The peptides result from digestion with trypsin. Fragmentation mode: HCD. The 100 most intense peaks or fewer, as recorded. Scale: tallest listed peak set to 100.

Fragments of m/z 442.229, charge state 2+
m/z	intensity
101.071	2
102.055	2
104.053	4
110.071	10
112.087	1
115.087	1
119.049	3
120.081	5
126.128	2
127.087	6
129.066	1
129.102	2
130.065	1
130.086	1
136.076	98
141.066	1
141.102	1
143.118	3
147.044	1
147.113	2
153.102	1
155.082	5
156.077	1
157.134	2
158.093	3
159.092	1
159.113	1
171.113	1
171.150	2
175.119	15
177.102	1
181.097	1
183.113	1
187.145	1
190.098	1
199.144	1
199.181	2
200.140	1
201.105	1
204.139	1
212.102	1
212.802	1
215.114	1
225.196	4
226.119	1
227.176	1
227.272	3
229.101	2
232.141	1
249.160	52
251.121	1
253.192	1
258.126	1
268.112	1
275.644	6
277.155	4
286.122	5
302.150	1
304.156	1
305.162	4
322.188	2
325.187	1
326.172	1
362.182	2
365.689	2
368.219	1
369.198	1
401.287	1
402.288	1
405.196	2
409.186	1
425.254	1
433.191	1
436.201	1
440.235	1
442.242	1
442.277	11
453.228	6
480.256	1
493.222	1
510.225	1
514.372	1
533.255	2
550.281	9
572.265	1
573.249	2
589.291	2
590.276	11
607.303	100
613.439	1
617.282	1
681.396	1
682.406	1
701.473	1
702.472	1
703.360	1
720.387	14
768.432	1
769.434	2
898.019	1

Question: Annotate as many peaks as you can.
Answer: y1 at 175.119; y2 at 322.188; y3 at 453.228; y4 at 550.281; y4++ at 275.644; y5 at 607.303; y5++ at 304.156; y6 at 720.387; b2 at 277.155; y1-NH3 at 158.093; y2-NH3 at 305.162; y3-NH3 at 436.201; y4-NH3 at 533.255; y5-NH3 at 590.276; y6-NH3 at 703.360; a2 at 249.160; internal GP-CO at 127.087; internal IG-CO at 143.118; internal GP at 155.082; internal IG at 171.113; internal PM-CO at 201.105; internal PM at 229.101; internal GPM at 286.122; internal GPMF at 433.191; imm M at 104.053; imm R-NH3 at 112.087; imm F at 120.081; imm Y at 136.076

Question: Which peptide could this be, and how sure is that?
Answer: YIGPMFR, near certain, 99%